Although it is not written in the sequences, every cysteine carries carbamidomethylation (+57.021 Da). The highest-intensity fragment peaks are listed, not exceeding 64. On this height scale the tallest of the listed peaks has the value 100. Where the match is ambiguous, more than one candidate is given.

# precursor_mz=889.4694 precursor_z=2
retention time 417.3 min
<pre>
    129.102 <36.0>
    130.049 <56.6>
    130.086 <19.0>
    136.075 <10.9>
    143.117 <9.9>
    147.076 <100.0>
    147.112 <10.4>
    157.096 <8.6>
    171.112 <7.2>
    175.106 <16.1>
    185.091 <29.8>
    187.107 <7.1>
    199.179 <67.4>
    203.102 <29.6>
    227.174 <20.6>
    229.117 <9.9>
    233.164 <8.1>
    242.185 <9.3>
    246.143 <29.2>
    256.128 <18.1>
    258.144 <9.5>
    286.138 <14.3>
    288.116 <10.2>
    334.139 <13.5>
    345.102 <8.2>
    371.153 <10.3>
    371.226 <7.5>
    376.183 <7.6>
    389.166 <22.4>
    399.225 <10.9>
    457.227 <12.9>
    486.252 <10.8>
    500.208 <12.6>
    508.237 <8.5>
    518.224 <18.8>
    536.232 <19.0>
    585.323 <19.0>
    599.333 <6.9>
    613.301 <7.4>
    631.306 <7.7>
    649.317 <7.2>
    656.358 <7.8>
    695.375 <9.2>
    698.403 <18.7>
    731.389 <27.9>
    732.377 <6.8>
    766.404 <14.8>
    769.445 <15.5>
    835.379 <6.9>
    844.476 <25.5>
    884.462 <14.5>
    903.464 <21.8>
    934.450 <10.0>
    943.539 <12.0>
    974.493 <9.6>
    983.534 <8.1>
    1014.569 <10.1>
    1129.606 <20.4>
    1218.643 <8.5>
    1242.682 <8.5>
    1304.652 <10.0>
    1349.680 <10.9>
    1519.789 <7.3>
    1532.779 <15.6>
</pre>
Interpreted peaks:
- y1, 147.076
- y1-NH3, 130.049
- b2-H2O, 185.091
- b2, 203.102
- y2, 246.143
- y6, 731.389
- y7, 844.476
- b4, 389.166
- y10, 1129.606
- b5, 536.232
- b5-H2O, 518.224
- b3-H2O, 256.128
- a2, 175.106
- b14, 1532.779
- internal DAV, 286.138
- internal ADF, 334.139
- y4-NH3, 457.227
- y8, 943.539
- internal IDAV, 399.225
- internal KEID, 486.252
- b4-H2O, 371.153
- internal TAD, 288.116
- y9, 1014.569
- b9, 934.450
- b12, 1304.652
- internal AV-CO, 143.117
- y2-NH3, 229.117
- internal KE, 258.144
- internal IK, 242.185
- y12++, 695.375
- y11, 1242.682
- a5, 508.237
- b6-H2O, 631.306
- internal DFI, 376.183
- internal IKE, 371.226
- b6, 649.317
- internal AV, 171.112
- b8, 835.379
Hits: {"TTADFIDAVIKEIDVQ": "90%"}
Theoretical neutral mass: 1776.9145 Da | Precursor error: +5.5 ppm | Cleavages seen: 11 of 15 | From protein: Isopropylmalate dehydrogenase-like domain-containing protein (TRIADDRAFT_63943, B3RY01) | Order taken from the database: A3-D4, K11-E12, I13-D14
Probable co-eluting peptide: IIDDNFGIEEGLMTTIHAFTATQK [z=3] - y1 147.112, b2 227.174, y7 766.404, y8 903.464, y11 1218.643, y12 1349.680, y14 1519.789

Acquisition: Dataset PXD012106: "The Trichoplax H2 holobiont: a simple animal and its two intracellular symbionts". The specimen is from Trichoplax sp. H2. Sample details: material: whole animals. Proteins were proteolysed with trypsin. These are HCD spectra acquired on Q Exactive.